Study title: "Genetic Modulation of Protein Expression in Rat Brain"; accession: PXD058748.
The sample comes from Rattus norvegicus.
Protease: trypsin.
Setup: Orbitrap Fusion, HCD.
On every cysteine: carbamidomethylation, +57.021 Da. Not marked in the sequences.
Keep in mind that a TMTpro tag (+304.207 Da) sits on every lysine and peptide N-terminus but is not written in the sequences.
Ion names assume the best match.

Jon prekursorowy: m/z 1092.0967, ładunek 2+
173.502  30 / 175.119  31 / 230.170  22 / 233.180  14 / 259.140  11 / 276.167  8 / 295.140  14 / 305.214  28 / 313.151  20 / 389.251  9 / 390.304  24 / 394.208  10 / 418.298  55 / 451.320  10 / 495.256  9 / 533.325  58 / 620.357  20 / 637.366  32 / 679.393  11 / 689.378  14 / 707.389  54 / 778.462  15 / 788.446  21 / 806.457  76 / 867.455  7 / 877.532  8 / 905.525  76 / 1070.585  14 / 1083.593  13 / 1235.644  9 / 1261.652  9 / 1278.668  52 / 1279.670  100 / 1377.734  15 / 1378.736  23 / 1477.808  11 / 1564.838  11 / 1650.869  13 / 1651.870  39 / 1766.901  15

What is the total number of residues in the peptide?
A total of 17 residues.

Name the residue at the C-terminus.
The residue is arginine (R).

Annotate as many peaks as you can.
y1 = 175.119, y2 = 276.167, y3 = 389.251, y5 = 637.366, y7 = 867.455, y11 = 1278.668, y12 = 1377.734, y12^2 = 689.378, y15 = 1650.869, b1 = 418.298, b2 = 533.325, b3 = 620.357, b4 = 707.389, b5 = 806.457, b6 = 905.525, y2-17 = 259.140, y11-17 = 1261.652, b5-18 = 788.446, a1 = 390.304, a4 = 679.393, a5 = 778.462, a6 = 877.532, precursor-17^2 = 1083.593, int. PNT-18 = 295.140, int. PNT = 313.151, tag ion = 305.214, y12 13C = 1378.736

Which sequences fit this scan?
LDSSVVPNTVTEFTITR, near certain

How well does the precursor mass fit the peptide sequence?
Against the calculated m/z of 1092.0976, the error is -0.8 ppm.

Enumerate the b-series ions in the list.
b1, b2, b3, b4, b5 and b6.

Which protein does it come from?
Tenascin-R (Tnr, Q05546), residues 904 to 920.

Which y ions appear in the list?
y1, y2, y3, y5, y7, y11, y12 and y15.